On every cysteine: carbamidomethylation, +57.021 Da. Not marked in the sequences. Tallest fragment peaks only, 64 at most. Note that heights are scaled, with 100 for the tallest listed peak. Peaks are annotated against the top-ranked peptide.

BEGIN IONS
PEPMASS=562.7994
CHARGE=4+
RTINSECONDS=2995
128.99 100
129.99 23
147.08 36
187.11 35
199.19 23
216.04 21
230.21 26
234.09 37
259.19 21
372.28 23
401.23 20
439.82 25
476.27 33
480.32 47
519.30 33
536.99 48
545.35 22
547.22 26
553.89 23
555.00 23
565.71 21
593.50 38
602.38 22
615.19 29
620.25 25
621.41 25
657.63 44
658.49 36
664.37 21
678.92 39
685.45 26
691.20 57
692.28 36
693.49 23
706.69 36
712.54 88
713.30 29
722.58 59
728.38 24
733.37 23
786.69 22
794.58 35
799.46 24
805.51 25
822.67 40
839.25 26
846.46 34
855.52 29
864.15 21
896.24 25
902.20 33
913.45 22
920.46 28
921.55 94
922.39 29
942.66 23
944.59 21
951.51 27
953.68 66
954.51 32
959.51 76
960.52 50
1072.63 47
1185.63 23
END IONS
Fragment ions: y1 +K 147.08 | y2 +S 234.09 | y6 733.37 | y7 +L 846.46 | y8 +I 959.51 | y8++ 480.32 | y9 +I 1072.63 | y9++ 536.99 | y10 +L 1185.63 | y10++ 593.50 | y11++ +E 657.63 | y12++ +E 722.58 | y14++ +AE 822.67 | y15++ +M[Oxidation] 896.24 | y16++ +D 953.68 | y17+++ +K 678.92 | y18+++ +T 712.54 | y1-H2O 128.99 | y2-H2O 216.04 | y16-H2O++ 944.59 | a2 187.11 | y8 iso1 960.52
Proposed sequence: ITKDM[Oxidation]AEEELIILRDEVSK
Probability correct: 0.99
Mass error: +0.7 ppm
Intensity explained: 45%
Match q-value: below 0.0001
Observed mass: 2247.168 Da
Residues whose order the peaks leave open: A6-E7, R14-V17

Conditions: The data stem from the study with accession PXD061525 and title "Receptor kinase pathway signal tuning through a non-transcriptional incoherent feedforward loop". Biological source: Arabidopsis thaliana. Conditions of this sample: treatment: CLE45 peptide; material: roots; dose: 20 nM; time: 3 h treatment; extract: anti-GFP immunoprecipitate, gel lane 15-250 kDa. Enzymatic digestion was performed using trypsin. Source instrument: Orbitrap Fusion. The fragment scans are low resolution (about ±0.5 m/z).